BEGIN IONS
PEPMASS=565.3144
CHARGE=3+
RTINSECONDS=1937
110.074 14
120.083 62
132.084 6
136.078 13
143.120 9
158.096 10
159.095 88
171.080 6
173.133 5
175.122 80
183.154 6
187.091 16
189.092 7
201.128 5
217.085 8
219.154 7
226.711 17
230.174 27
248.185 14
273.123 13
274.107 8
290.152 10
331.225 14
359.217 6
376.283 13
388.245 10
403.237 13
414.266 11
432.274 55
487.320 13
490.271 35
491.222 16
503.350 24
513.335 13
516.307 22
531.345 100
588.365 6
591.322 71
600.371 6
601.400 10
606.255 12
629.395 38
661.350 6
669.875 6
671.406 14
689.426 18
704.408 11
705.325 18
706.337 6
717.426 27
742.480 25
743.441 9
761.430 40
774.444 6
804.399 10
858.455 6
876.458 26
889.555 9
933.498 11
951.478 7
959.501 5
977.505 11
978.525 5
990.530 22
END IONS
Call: [+229.1629]-TTVWTDGLTSLDR
How sure: 0.99
Alternative assignments: none
Precursor error: +19.3 ppm | Intensity explained: 64% | Observed mass: 1692.921 Da | Cleavage: one end was not made by the enzyme
Assigned peaks: b3 = 531.345 | immonium W = 159.095 | y1 = 175.122 | y5 = 591.322 | b2 = 432.274 | y7 = 761.430 | y4 = 490.271 | b4 = 717.426 | intact tag = 230.174 | y8 = 876.458 | a3 = 503.350 | b7 = 990.530 | a4 = 689.426 | b1 = 331.225 | y3 = 403.237 | y2-NH3 = 273.123 | b3-H2O = 513.335 | b6 = 933.498 | y9 = 977.505 | b2-H2O = 414.266 | y6 = 704.408 | y1-NH3 = 158.096 | y2 = 290.152 | internal TD = 217.085 | internal TDG = 274.107 | internal TS = 189.092 | internal TS-H2O = 171.080 | y8-H2O = 858.455 | y9-H2O = 959.501 | internal TV = 201.128 | internal TV-CO = 173.133

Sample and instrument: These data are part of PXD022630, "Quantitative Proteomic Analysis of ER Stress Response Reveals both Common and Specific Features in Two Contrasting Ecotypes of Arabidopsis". Material from Arabidopsis thaliana was analysed. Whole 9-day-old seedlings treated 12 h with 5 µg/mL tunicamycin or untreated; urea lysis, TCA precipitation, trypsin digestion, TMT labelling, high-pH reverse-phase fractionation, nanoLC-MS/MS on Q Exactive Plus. Sample details: material: whole seedlings. Proteins were digested with trypsin. MS2 fragmentation method: HCD.